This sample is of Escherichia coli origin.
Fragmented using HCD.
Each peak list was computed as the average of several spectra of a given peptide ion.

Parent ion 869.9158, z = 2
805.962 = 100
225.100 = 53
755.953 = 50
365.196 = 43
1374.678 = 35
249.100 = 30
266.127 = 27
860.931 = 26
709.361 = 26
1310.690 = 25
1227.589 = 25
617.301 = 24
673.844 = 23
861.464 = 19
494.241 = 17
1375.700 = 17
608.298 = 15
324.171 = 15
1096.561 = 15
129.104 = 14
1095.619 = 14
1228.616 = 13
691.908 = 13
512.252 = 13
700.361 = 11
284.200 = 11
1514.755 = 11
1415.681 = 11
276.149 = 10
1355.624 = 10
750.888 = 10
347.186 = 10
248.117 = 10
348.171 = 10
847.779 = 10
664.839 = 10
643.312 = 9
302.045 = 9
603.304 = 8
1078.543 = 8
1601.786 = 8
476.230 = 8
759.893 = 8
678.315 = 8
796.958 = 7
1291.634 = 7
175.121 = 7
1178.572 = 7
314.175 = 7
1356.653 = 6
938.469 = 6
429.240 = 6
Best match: HSVSTPSLEASHLATSD
Confidence: confident, 99%
Mods: none | Calculated monoisotopic mass: 1737.8170 Da | Share of listed intensity explained: 40% | Bonds covered: 11 of 16
What each peak is:
643.312	y6
1227.589	y12
664.839	y13^2 +T
1415.681	y14 +S
1514.755	y15 +V
1601.786	y16 +S
225.100	b2 +HS
324.171	b3 +V
512.252	b5 +ST
938.469	b9
1096.561	b11 +AS
617.301	b12^2 +H
673.844	b13^2 +L
709.361	b14^2 +A
759.893	b15^2 +T
494.241	b5-H2O
678.315	b7-H2O
1078.543	b11-H2O
608.298	b12-H2O^2
700.361	b14-H2O^2
750.888	b15-H2O^2
860.931	prec-H2O^2
314.175	LEA internal